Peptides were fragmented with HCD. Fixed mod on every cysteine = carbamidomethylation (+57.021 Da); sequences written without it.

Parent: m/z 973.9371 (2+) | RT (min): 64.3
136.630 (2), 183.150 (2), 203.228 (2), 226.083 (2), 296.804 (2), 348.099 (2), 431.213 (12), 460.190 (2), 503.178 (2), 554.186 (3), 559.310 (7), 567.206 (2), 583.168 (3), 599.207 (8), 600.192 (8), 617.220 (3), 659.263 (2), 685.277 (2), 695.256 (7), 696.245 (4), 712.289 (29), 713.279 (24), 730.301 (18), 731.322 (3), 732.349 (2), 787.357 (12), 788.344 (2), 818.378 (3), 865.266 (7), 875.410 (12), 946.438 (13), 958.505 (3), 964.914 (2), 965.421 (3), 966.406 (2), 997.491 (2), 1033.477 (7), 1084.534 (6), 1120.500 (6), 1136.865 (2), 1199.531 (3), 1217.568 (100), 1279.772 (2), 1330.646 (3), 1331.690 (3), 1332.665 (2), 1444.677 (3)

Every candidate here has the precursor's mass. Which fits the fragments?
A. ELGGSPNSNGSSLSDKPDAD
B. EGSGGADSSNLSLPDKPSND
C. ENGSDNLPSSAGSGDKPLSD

Choose C, ENGSDNLPSSAGSGDKPLSD.

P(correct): 99%
Peaks accounted for:
* 431.213 = y4
* 559.310 = y5
* 818.378 = y8
* 875.410 = y9
* 946.438 = y10
* 1033.477 = y11
* 1120.500 = y12
* 1217.568 = y13
* 1330.646 = y14
* 1444.677 = y15
* 503.178 = b5
* 617.220 = b6
* 730.301 = b7
* 1199.531 = y13-H2O
* 226.083 = b2-H2O
* 599.207 = b6-H2O
* 600.192 = b6-NH3
* 712.289 = b7-H2O
* 713.279 = b7-NH3
* 964.914 = parent-H2O++
* 965.421 = parent-NH3++